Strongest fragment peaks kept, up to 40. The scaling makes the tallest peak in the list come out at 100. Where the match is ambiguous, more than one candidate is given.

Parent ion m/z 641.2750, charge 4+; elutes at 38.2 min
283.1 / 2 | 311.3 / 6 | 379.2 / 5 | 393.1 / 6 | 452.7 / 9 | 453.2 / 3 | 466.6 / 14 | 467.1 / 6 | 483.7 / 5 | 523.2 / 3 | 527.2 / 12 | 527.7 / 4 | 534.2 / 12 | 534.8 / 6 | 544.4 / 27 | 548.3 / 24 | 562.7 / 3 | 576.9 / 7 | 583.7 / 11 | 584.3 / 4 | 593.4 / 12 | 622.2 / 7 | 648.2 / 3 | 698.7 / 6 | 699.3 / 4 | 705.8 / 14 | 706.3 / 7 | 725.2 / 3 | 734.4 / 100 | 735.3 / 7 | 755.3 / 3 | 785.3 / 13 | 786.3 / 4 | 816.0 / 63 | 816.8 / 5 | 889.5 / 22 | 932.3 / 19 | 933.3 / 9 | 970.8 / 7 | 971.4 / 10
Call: PANHCVYFYGDEISFSCHETSR (99%)
Modifications: none | Mass error: -1.2 ppm | Intensity explained: 80% | Bonds covered: 11 of 21 | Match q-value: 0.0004 | Protein match: C4b-binding protein alpha chain (C4BPA, P04003) | Residues: 383-404 | Species: Homo sapiens | Residues the ladder does not order: P1-N3, H4-C5, F15-R22
Annotation: 483.7: y8(2+), 527.2: y9(2+), 583.7: y10(2+), 648.2: y11(2+), 705.8: y12(2+), 734.4: y13(2+), 816.0: y14(2+), 544.4: y14(3+), 889.5: y15(2+), 593.4: y15(3+), 970.8: y16(2+), 283.1: b3, 523.2: b5, 622.2: b6, 785.3: b7, 393.1: b7(2+), 932.3: b8, 466.6: b8(2+), 548.3: b9(2+), 576.9: b10(2+), 698.7: b12(2+), 786.3: b7 M+1, 933.3: b8 M+1

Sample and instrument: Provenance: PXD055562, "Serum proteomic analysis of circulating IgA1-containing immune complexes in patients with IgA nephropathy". Taxonomy: Homo sapiens. Digestion protease: trypsin. The mass spectrometer used for acquisition was LTQ Orbitrap Velos. Fragments were measured at unit resolution, so match them within 0.5 m/z.